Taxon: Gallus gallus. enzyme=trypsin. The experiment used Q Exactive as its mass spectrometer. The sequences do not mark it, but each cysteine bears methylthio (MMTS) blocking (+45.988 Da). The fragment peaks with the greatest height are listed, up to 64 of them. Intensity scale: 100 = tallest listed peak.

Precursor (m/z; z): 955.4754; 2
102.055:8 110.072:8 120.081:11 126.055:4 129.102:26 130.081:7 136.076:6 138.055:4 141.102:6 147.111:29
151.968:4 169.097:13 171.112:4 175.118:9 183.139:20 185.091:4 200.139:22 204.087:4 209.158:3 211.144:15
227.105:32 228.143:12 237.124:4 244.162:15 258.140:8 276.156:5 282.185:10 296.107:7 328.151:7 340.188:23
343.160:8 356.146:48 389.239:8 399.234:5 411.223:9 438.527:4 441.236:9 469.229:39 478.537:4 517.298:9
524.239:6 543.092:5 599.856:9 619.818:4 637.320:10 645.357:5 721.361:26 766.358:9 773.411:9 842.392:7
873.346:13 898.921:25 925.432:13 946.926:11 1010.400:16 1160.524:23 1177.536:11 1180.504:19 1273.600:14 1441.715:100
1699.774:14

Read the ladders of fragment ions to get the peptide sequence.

Precursor m/z = 955.4754, charge = 2+, neutral mass = 1908.936 Da.

y series, read from the C-terminus, beginning at water plus a proton (19.018):
y1 147.111: +128.093 = K
y2 276.156: +129.045 = E
y3 389.239: +113.083 = L/I
y4 517.298: +128.059 = Q
y5 645.357: +128.059 = Q
y6 773.411: +128.054 = Q
y 1160.524: +387.113 = a gap that this step does not resolve
y 1441.715: +281.191 = a gap that this step does not resolve
Step from the final y ion to the whole peptide (MH+): 468.23 = a gap that this step does not resolve

b ions, from the N-terminus, starting at a proton (1.007):
b2 211.144: +210.137 = a gap that may be L/I + P (this step gives no order)
b3 340.188: +129.044 = E
b4 469.229: +129.041 = E
b6 637.320: +168.091 = a gap that may be A + P (this step gives no order)

From b 637.320, y 1160.524 and the neutral mass: 113.11 = L/I

These singly charged ions give only part of the sequence: [210.137 Da]EE[168.091 Da]L[387.113 Da]QQQLEK. L is written for L/I.

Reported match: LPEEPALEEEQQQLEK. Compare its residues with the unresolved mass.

- LP: calculated 210.137, observed 210.137
- PA: calculated 168.090, observed 168.091
- EEE: calculated 387.128, observed 387.113
Whole peptide: calculated 1908.932 Da, measured 1908.936.

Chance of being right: 0.99
What each peak is:
ion	m/z
y12	1441.715
PEE internal	356.146
b4	469.229
PE internal	227.105
y1	147.111
y1-18	129.102
y12^2	721.361
y15^2	898.921
b3	340.188
y9	1160.524
b2	211.144
y14	1699.774
PA internal	169.097
b6	637.320
y4	517.298
a4	441.236
EPAL internal	411.223
y6	773.411
y3	389.239
E immonium	102.055
y2-18	258.140
PA-28 internal	141.102
y5	645.357
y2	276.156